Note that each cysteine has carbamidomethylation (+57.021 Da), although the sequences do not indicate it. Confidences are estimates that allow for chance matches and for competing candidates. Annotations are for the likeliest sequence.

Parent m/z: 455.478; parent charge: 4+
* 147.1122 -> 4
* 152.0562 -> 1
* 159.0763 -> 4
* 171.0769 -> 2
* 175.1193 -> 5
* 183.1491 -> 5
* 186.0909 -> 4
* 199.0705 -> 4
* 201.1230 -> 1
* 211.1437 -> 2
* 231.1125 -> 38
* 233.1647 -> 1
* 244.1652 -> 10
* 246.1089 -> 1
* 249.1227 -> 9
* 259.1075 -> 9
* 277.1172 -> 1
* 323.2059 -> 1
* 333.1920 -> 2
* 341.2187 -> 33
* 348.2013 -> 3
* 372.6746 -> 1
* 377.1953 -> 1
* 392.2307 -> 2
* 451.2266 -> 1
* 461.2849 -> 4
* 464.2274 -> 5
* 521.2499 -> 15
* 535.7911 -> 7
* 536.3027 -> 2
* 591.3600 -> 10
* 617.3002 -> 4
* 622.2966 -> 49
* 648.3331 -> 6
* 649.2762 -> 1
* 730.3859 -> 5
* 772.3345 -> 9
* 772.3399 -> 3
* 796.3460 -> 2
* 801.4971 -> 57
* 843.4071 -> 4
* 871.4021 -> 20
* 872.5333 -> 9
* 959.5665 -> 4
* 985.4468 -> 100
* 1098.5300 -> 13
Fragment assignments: [(175.1193, "y1 +R"), (377.1953, "y3 +MA"), (464.2274, "y4 +S"), (521.2499, "y5 +G"), (622.2966, "y6 +T"), (772.3399, "b6"), (871.4021, "b7 +V"), (985.4468, "b8 +N"), (1098.5300, "b9 +L"), (843.4071, "a7"), (451.2266, "p-NH3 4+"), (159.0763, "internal TG"), (201.1230, "internal VT"), (246.1089, "internal TGS")]
Putative IDs:
* HDRYEAVNLVTGSMAR (near certain)
Molecular formula: C76H123N25O25S
Calculated monoisotopic mass: 1817.8843 Da
Intensity explained: 47%
Taxon: Caenorhabditis elegans

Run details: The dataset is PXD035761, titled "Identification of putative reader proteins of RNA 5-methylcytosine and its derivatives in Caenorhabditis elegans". organism=Caenorhabditis elegans. Sample conditions: material: whole worm lysate, RNA bait pulldown; time: gravid adult; medium: NGM plates with E. coli HB101. Protein digestion was performed with trypsin. The experiment used Q Exactive as its mass spectrometer. Charge deconvolution was applied to those fragments whose charge was readable.